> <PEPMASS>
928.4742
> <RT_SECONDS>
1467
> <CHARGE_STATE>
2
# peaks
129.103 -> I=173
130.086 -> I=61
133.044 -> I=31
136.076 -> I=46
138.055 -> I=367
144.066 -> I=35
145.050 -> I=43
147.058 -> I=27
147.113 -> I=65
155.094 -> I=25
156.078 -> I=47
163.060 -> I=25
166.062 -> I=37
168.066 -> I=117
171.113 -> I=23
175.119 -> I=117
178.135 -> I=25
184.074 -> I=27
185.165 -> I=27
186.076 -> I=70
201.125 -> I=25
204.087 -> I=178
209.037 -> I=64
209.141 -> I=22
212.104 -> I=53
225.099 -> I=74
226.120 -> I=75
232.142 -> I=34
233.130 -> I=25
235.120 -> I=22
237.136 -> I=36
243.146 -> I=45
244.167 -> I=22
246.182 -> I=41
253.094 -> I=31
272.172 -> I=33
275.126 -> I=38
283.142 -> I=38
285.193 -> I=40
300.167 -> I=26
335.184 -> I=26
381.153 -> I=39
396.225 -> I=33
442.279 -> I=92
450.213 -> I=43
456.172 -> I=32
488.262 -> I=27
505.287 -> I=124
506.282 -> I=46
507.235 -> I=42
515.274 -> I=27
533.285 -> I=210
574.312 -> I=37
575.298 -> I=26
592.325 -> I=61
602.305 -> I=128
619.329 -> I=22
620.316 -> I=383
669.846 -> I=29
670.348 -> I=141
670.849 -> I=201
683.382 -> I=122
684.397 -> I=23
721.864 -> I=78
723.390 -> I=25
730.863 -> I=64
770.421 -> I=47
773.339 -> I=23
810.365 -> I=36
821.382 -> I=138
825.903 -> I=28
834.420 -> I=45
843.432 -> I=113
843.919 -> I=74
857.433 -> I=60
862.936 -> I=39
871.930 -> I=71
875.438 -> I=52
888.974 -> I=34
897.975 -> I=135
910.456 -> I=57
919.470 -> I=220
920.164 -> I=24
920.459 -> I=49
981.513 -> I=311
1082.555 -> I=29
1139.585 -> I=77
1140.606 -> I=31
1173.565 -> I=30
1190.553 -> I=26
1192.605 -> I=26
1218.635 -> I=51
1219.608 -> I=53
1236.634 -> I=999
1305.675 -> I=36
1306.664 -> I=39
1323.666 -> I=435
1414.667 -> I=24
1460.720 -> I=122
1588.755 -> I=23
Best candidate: LGPQHSPGTPNSPGSPLGR
Confidence: firm
Elemental formula: C79H126N26O26; Theoretical neutral mass: 1854.9337 Da; Mass error: +0.1 ppm; Bonds covered: 13 of 18; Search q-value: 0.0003; Protein: Ras family protein (M513_13684, A0A085LKE4); Protein positions: 187-205; Taxon: Trichuris suis; Neutral mass: 1854.934 Da; Residues the ladder does not order: P3-Q4, P10-N11, P13-S15, P16-L17
Annotated peaks: 1236.634 -> y13+, 1323.666 -> y14+, 620.316 -> b6+, 981.513 -> y10+, 919.470 -> p-H2O++, 533.285 -> b5+, 602.305 -> b6-H2O+, 505.287 -> a5+, 683.382 -> y7+, 1460.720 -> y15+, 175.119 -> y1+, 843.432 -> y17++, 442.279 -> y4+, 721.864 -> y15-H2O++, 1139.585 -> y12+, 226.120 -> PQ internal, 225.099 -> HS internal, 871.930 -> y18++, 730.863 -> y15++, 592.325 -> a6+, 857.433 -> b9-H2O+, 212.104 -> PN internal, 1219.608 -> y13-NH3+, 875.438 -> b9+, 1218.635 -> y13-H2O+, 770.421 -> y8+, 834.420 -> y17-H2O++, 450.213 -> PQHS internal, 862.936 -> y18-H2O++, 283.142 -> GPQ internal, 1305.675 -> y14-H2O+, 232.142 -> y2+, 396.225 -> b4+, 1173.565 -> b12+, 1082.555 -> y11+, 515.274 -> b5-H2O+, 1414.667 -> b15+, 171.113 -> b2+

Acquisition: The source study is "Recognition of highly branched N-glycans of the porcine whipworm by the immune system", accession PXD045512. Organism(s): Trichuris suis. The peptides result from digestion with trypsin. Mass spectrometer used: Q Exactive.